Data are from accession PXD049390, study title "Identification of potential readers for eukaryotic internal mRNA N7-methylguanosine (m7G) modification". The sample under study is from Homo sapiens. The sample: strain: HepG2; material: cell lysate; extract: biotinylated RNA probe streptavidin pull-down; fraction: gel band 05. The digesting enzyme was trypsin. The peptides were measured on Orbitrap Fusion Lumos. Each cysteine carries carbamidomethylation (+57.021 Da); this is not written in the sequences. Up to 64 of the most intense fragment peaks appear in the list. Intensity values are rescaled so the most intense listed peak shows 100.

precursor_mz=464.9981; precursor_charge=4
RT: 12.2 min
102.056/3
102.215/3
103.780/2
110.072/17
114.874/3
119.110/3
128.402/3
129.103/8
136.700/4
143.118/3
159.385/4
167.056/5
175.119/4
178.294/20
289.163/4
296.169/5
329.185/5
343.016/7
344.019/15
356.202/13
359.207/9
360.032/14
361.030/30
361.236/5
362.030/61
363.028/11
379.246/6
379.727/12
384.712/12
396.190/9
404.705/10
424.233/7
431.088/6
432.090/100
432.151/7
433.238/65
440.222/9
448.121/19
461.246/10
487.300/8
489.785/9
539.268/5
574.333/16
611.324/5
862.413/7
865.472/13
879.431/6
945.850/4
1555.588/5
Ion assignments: imm. E = 102.06, imm. H = 110.07, y1 = 175.12, y8^3+ = 289.16, y6^2+ = 356.20, y3 = 359.21, b3-H2O = 361.24, b3 = 379.25, y7^2+ = 384.71, b7-NH3^2+ = 396.19, b7^2+ = 404.71, y8-H2O^2+ = 424.23, y8^2+ = 433.24, b8^2+ = 440.22, y4 = 487.30, y9^2+ = 489.79, y15^3+ = 539.27, y5 = 574.33, y12^2+ = 611.32, b8-NH3 = 862.41, y8 = 865.47, b8 = 879.43
Best candidate: KIHQEGDALPGHSKPSR - confident
Mods: none
Precursor error: -1.1 ppm
Intensity explained: 40%
Protein: Lysine-rich nucleolar protein 1 (KNOP1, Q1ED39)
Species: Homo sapiens
Order taken from the database: K1-I2, Q4-E5, G6-D7, P15-S16